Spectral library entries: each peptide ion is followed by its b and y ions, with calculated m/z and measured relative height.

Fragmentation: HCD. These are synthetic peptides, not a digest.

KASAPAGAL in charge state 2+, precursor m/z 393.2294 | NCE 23
132.102:59 [y1]
200.139:1 [b2]
203.139:11 [y2]
228.134:1 [b5++]
260.160:3 [y3]
263.653:3 [b6++]
287.171:1 [b3]
292.164:11 [b7++]
327.682:8 [b8++]
331.198:1 [y4]
358.208:6 [b4]
428.250:6 [y5]
499.287:1 [y6]
526.298:8 [b6]
583.320:62 [b7]
654.357:100 [b8]

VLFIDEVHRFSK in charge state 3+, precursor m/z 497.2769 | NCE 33
147.113:21 [y1]
213.160:23 [b2]
234.145:4 [y2]
337.690:1 [y5++]
360.228:2 [b3]
381.213:5 [y3]
387.224:4 [y6++]
451.746:11 [y7++]
509.259:29 [y8++]
537.314:11 [y4]
565.801:38 [y9++]
639.336:100 [y10++]
674.373:25 [y5]
695.878:24 [y11++]
773.442:11 [y6]
902.484:9 [y7]
1017.511:35 [y8]
1130.595:6 [y9]

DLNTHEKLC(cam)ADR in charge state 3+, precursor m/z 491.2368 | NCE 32
175.119:50 [y1]
181.095:1 [y3++]
229.118:24 [b2]
261.110:6 [y4++]
290.146:5 [y2]
317.652:4 [y5++]
343.161:5 [b3]
361.183:22 [y3]
381.700:7 [y6++]
444.209:3 [b4]
446.221:10 [y7++]
476.248:3 [b8++]
514.751:65 [y8++]
521.214:58 [y4]
556.264:6 [b9++]
565.275:40 [y9++]
581.268:1 [b5]
591.782:3 [b10++]
622.296:100 [y10++]
634.298:38 [y5]
649.296:3 [b11++]
678.838:5 [y11++]
710.310:5 [b6]
762.393:28 [y6]
838.405:4 [b7]
891.435:30 [y7]
1028.494:5 [y8]

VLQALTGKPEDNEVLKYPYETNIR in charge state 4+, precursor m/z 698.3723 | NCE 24
175.119:1 [y1]
213.160:12 [b2]
341.218:10 [b3]
402.246:1 [y3]
412.255:7 [b4]
446.730:3 [y7++]
503.294:2 [y4]
525.340:3 [b5]
528.261:4 [y8++]
592.309:3 [y9++]
626.387:1 [b6]
628.311:1 [y15+++]
632.336:2 [y5]
648.851:4 [y10++]
660.662:2 [y16+++]
698.359:100 [b13++]
703.360:2 [y17+++]
722.367:10 [y18+++]
747.894:1 [b14++]
756.050:21 [y19+++]
762.906:1 [y12++]
763.398:1 [b20+++]
793.745:19 [y20+++]
795.400:2 [y6]
817.424:27 [y21+++]
819.928:2 [y13++]
860.110:26 [y22+++]
877.441:1 [y14++]
892.452:13 [y7]
897.804:3 [y23+++]
941.963:1 [y15++]
990.489:9 [y16++]
1055.516:5 [y8]
1083.047:1 [y18++]
1133.571:1 [y19++]
1183.611:1 [y9]
1296.695:1 [y10]
1395.711:1 [b13]
1395.763:1 [y11]

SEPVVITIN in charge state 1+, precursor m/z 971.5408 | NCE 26
133.061:3 [y1]
217.082:4 [b2]
246.145:11 [y2]
314.135:12 [b3]
347.193:7 [y3]
413.203:43 [b4]
460.277:17 [y4]
512.271:100 [b5]
559.345:8 [y5]
625.356:50 [b6]
726.403:35 [b7]
755.466:23 [y7]
839.487:10 [b8]

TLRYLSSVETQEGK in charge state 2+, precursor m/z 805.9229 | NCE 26
147.113:26 [y1]
204.134:100 [y2]
215.139:17 [b2]
333.177:20 [y3]
562.283:64 [y5]
691.326:55 [y6]
732.870:17 [b13++]
920.520:31 [b8]
964.458:21 [y9]
1049.563:99 [b9]
1240.606:20 [y11]
1278.669:61 [b11]
1407.711:32 [b12]

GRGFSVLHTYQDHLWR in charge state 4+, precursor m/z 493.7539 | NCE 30
175.119:20 [y1]
181.103:2 [y2++]
214.130:2 [b2]
302.664:2 [b6++]
306.174:29 [y4++]
361.198:54 [y2]
363.688:3 [y5++]
419.204:62 [y9+++]
427.735:17 [b8++]
456.898:17 [y10+++]
474.282:71 [y3]
478.259:17 [b9++]
500.244:12 [b13+++]
505.252:37 [b5]
509.249:25 [y7++]
559.773:69 [y8++]
604.320:100 [b6]
611.341:26 [y4]
623.820:2 [b11++]
628.302:63 [y9++]
681.333:39 [b12++]
684.844:10 [y10++]
717.404:90 [b7]
726.368:18 [y5]
749.863:6 [b13++]
854.427:22 [y6]
1017.490:14 [y7]
1118.538:15 [y8]

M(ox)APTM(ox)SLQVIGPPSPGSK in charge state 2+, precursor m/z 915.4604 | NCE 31
147.113:12 [y1]
219.080:15 [b2]
234.145:4 [y2]
388.219:63 [y4]
417.180:5 [b4]
572.304:6 [y6]
669.357:62 [y7]
726.378:100 [y8]
764.332:6 [b7]
806.424:26 [y16++]
839.462:43 [y9]
892.390:7 [b8]
938.531:25 [y10]
991.459:8 [b9]
1066.589:22 [y11]
1104.543:7 [b10]
1179.673:9 [y12]
1266.705:16 [y13]
1611.841:10 [y16]

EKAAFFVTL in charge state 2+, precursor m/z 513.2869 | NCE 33
132.102:35 [y1]
233.150:100 [y2]
258.145:7 [b2]
274.147:1 [b5++]
329.182:6 [b3]
332.218:2 [y3]
347.682:1 [b6++]
397.216:1 [b7++]
400.219:4 [b4]
447.740:1 [b8++]
479.286:1 [y4]
547.287:7 [b5]
694.356:14 [b6]
793.424:8 [b7]
894.472:2 [b8]

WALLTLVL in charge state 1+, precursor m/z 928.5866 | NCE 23
231.170:3 [y2]
371.208:28 [b3]
445.302:8 [y4]
484.292:19 [b4]
558.386:8 [y5]
585.340:43 [b5]
671.470:7 [y6]
698.424:90 [b6]
797.492:100 [b7]

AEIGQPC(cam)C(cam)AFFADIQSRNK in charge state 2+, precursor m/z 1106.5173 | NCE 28
201.087:9 [b2]
314.171:7 [b3]
371.193:5 [b4]
417.257:3 [y3]
499.251:16 [b5]
504.289:7 [y4]
632.347:12 [y5]
745.432:23 [y6]
857.395:100 [y14++]
860.458:9 [y7]
921.425:7 [y15++]
931.496:14 [y8]
949.935:28 [y16++]
987.402:6 [b9]
1006.477:41 [y17++]
1078.564:20 [y9]
1134.471:3 [b10]
1225.632:10 [y10]
1281.539:2 [b11]
1296.670:7 [y11]
1456.700:2 [y12]
1467.603:5 [b13]
1713.784:19 [y14]